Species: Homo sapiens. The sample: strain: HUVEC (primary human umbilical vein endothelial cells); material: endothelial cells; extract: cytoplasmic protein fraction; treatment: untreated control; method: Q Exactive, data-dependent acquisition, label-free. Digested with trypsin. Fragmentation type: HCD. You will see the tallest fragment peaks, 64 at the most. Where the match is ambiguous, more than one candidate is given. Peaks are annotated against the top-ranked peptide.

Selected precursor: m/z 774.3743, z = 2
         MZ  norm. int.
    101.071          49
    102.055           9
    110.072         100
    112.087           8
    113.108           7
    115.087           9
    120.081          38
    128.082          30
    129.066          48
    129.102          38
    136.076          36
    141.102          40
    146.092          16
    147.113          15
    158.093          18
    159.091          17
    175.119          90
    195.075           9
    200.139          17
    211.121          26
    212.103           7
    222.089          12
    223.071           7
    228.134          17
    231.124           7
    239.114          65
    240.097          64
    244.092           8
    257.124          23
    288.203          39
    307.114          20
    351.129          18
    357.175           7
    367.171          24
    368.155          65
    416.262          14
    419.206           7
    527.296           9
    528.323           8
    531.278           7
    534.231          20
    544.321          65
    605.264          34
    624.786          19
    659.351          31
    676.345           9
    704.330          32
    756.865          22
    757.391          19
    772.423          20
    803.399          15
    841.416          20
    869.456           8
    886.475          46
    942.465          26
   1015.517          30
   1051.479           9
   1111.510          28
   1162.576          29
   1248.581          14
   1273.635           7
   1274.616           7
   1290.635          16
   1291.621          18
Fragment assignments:
  175.12 y1
  544.32 y4
  239.11 b2-H2O
  368.16 b3-H2O
  240.10 b2-NH3
  101.07 a1
  886.48 y7
  288.20 y2
  120.08 imm(F)
  659.35 y5
  1015.52 y8
  1162.58 y9
  257.12 b2
  158.09 y1-NH3
  1291.62 y10
  200.14 internal NL-CO
  228.13 internal NL
  416.26 y3
  527.30 y4-NH3
  102.06 imm(E)
  244.09 internal EN
  112.09 imm(R-NH3)
  357.18 internal ENL
Shortlist:
1. QQQ(+0.98)FENLDQQLR, moderate
2. QQQFENLDQQLR as its M+1 isotope, very low
Taxon: Homo sapiens
Neutral mass: 1546.734 Da